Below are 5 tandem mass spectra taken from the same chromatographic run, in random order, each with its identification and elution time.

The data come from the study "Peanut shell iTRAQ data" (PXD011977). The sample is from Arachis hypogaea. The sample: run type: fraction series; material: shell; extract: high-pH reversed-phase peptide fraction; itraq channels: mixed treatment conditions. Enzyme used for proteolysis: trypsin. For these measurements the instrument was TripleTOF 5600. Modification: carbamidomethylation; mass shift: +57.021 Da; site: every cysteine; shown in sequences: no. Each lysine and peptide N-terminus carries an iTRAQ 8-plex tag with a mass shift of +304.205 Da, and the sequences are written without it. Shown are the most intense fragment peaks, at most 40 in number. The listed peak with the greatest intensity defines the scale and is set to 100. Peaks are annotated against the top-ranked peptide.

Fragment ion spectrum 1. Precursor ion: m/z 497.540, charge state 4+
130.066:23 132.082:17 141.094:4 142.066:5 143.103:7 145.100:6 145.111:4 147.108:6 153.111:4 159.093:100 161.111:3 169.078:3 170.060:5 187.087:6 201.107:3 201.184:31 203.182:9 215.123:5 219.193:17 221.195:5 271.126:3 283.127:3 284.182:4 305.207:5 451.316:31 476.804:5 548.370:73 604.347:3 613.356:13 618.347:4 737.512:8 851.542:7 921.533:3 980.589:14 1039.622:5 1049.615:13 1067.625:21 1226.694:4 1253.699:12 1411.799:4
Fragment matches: 451.316 = y_1+, 548.370 = y_2+, 737.512 = b_1+, 851.542 = b_2+, 980.589 = b_3+, 1067.625 = b_4+, 1253.699 = b_5+, 1049.615 = b_4-H2O+, 618.347 = b_5-H2O++, 159.093 = immonium W
Candidate: KNESWWPK 99%
RT: 15.8 min

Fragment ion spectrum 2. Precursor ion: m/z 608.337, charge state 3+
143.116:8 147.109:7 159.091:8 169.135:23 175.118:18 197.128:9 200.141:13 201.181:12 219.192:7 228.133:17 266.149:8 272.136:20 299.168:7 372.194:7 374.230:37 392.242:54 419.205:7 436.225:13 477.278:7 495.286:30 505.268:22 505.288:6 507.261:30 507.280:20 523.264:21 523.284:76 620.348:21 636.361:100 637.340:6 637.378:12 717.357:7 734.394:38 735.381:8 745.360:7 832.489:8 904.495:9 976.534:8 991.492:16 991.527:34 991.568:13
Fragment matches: 175.118 = y_1+, 436.225 = y_3+, 507.261 = y_4+, 620.348 = y_5+, 734.394 = y_6+, 904.495 = y_8+, 991.527 = y_9+, 392.242 = b_1+, 523.284 = b_2+, 636.361 = b_3+, 832.489 = b_5+, 976.534 = b_7+, 272.136 = y_2-NH3+, 419.205 = y_3-NH3+, 717.357 = y_6-NH3+, 505.268 = b_2-H2O+, 495.286 = a_2+, 169.135 = PV-CO internal, 197.128 = PV internal, 228.133 = IN internal, 299.168 = NIA internal
Candidate: SMLPVSGINIAFNR 99%
RT: 36.9 min

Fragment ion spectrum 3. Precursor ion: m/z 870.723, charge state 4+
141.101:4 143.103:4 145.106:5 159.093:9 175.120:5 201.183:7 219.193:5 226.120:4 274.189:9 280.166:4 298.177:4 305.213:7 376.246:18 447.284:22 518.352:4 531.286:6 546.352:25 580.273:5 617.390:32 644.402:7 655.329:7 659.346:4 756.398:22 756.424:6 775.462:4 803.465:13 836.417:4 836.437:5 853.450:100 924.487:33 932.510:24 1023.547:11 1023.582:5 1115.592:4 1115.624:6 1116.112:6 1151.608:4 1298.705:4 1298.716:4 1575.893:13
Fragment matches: 175.120 = y_1+, 274.189 = y_2+, 531.286 = y_5+, 659.346 = y_6+, 756.398 = y_7+, 853.450 = y_8+, 924.487 = y_9+, 1023.547 = y_10+, 1151.608 = y_11+, 376.246 = b_1+, 447.284 = b_2+, 546.352 = b_3+, 617.390 = b_4+, 803.465 = b_5+, 932.510 = b_6+, 1575.893 = b_9+, 1115.624 = b_15++, 836.417 = y_8-NH3+, 518.352 = a_3+, 226.120 = PQ internal, 280.166 = PLS-H2O internal, 298.177 = PLS internal, 580.273 = PPQAGE internal, 644.402 = PNK internal, 655.329 = PLSIED internal, 159.093 = immonium W, 305.213 = whole tag
Candidate: AAVAWEPNKPLSIEDVQVAPPQAGEVR 99%
RT: 32.3 min

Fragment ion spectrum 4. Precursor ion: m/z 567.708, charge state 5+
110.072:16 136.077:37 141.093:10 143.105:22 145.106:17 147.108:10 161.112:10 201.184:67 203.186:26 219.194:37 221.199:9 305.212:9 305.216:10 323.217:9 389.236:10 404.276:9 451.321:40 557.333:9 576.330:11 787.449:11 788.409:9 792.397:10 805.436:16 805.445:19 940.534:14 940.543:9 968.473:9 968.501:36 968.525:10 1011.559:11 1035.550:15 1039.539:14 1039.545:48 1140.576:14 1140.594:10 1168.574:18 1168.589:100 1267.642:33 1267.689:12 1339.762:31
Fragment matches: 451.321 = y_1+, 557.333 = y_4++, 1339.762 = y_6+, 576.330 = b_2+, 805.445 = b_5+, 968.501 = b_6+, 1039.545 = b_7+, 1168.589 = b_8+, 1267.642 = b_9+, 787.449 = b_5-H2O+, 788.409 = b_5-NH3+, 1140.594 = a_8+, 792.397 = EDDK internal, 136.077 = immonium Y, 305.212 = whole tag
Candidate: RDGATYAEVVEPEDDKK 99%
RT: 9.8 min

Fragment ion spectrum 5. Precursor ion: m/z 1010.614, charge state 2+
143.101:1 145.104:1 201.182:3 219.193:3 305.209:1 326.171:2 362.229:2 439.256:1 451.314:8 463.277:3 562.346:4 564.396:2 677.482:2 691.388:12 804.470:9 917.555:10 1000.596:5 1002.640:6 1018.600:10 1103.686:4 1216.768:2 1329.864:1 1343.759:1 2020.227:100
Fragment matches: 451.314 = y_1+, 564.396 = y_2+, 677.482 = y_3+, 1002.640 = y_6+, 1103.686 = y_7+, 1216.768 = y_8+, 1329.864 = y_9+, 362.229 = b_1+, 463.277 = b_2+, 562.346 = b_3+, 691.388 = b_4+, 804.470 = b_5+, 917.555 = b_6+, 1018.600 = b_7+, 1343.759 = b_10+, 1000.596 = b_7-H2O+, 2020.227 = precursor+, 326.171 = PVE internal, 305.209 = whole tag
Candidate: GTVEIITPVELIK 99%
RT: 38.4 min